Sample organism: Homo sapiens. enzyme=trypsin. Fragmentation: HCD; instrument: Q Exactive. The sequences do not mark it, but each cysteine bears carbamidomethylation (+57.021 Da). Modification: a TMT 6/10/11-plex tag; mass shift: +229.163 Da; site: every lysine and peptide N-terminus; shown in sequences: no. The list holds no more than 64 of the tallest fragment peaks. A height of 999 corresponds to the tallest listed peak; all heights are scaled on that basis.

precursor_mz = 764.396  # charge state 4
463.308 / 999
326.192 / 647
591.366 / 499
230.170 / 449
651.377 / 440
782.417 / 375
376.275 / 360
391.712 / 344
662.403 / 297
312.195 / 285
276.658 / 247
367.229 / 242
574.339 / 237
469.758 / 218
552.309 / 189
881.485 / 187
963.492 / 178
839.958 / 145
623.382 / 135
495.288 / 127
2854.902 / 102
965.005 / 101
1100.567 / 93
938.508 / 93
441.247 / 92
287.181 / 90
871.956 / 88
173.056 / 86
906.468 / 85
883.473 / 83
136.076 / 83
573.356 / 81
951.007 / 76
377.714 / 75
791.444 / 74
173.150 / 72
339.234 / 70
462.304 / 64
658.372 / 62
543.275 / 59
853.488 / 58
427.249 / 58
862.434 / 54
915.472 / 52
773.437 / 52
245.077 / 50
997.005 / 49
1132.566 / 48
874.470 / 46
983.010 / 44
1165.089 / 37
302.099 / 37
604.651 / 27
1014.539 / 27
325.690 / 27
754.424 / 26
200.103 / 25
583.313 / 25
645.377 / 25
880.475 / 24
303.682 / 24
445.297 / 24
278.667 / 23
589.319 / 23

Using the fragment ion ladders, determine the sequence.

Precursor: m/z 764.396; charge: 4+; neutral mass: 3053.555 Da.

y ladder (C-terminus first), start = water + proton (19.018):
y1 376.275: +357.257 = K(+229.16)
y2 463.308: +87.033 = S
y3 591.366: +128.058 = Q
y4 662.403: +71.037 = A
y5 791.444: +129.041 = E
y6 906.468: +115.024 = D
y7 963.492: +57.024 = G
From the last y ion to the intact peptide (MH+): 2091.07 = a gap of unknown composition

b ladder, read from the N-terminal end, beginning with a proton (1.007):
b1 367.229: +366.222 = H with the terminal +229.16
b2 495.288: +128.059 = Q
b3 552.309: +57.021 = G
b4 651.377: +99.068 = V
b5 782.417: +131.040 = M
b6 881.485: +99.068 = V
b7 938.508: +57.023 = G

From b 938.508, y 963.492 and the neutral mass: 1153.57 = a gap of unknown composition

So far the sequence reads HQGVMVG[1153.57]GDEAQSK, with masses in place of the unread parts.

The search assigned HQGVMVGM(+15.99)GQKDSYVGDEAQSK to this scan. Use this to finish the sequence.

M(+15.99)GQK(+229.16)DSYV weighs 1153.564, for the gap of 1153.57.
Total: 3053.552 Da calculated, 3053.555 Da from the precursor.

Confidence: high
Identified fragments:
- y2+, 463.308
- b4++, 326.192
- y3+, 591.366
- tag ion, 230.170
- b4+, 651.377
- b5+, 782.417
- y1+, 376.275
- b5++, 391.712
- y4+, 662.403
- b3++, 276.658
- b1+, 367.229
- y3-NH3+, 574.339
- b7++, 469.758
- b3+, 552.309
- b6+, 881.485
- y7+, 963.492
- a4+, 623.382
- b2+, 495.288
- b7+, 938.508
- b6++, 441.247
- y3-H2O++, 287.181
- b12++, 871.956
- internal GD, 173.056
- y6+, 906.468
- immonium Y, 136.076
- y3-H2O+, 573.356
- y5+, 791.444
- a1+, 339.234
- internal GQKD, 658.372
- b8++, 543.275
- a6+, 853.488
- b13++, 915.472
- y5-H2O+, 773.437
- internal DE, 245.077
- b14++, 997.005
- b17++, 1132.566
- internal GDE, 302.099
- a5+, 754.424
- internal AQ, 200.103
- y4-NH3+, 645.377
- y2-H2O+, 445.297